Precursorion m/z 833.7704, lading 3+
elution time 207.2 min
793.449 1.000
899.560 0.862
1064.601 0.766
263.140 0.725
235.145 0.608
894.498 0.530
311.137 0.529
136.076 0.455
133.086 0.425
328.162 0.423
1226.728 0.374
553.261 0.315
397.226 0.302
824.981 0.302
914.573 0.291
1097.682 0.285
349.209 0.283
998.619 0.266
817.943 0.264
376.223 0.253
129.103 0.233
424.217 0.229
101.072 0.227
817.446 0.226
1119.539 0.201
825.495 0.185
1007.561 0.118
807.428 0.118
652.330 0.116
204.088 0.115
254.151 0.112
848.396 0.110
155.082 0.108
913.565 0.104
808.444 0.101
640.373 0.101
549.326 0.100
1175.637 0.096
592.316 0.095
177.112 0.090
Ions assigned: 349.209 (y3 +TTK) | 549.326 (y5 +TV) | 793.449 (y7 +PF) | 397.226 (y7^2) | 894.498 (y8 +T) | 1064.601 (y10 +GL) | 817.446 (y16^2) | 263.140 (b2 +YV) | 376.223 (b3 +L) | 129.103 (y1-18) | 1175.637 (y11-17) | 808.444 (y16-18^2) | 848.396 (b8-18) | 235.145 (a2) | 155.082 (int. PG) | 254.151 (int. PGV) | 101.072 (imm(Q)) | 136.076 (imm(Y)) | 817.943 (y16^2 isotope)
Hits:
1. YVLATTGC[Carbamidomethyl]PGVSTQGLTPFTVTTK, 90%
Elemental formula: C111H179N27O36S
Explained intensity: 54%
From protein: IgGFc-binding protein (FCGBP, Q9Y6R7)
Taxon: Homo sapiens
Stretches of unproven order: Y1-V2, A4-C8, P9-Q14, G15-L16, P18-F19, T20-V21, T22-K24

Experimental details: The biological source of the sample is Homo sapiens. Ion dissociation was performed by HCD.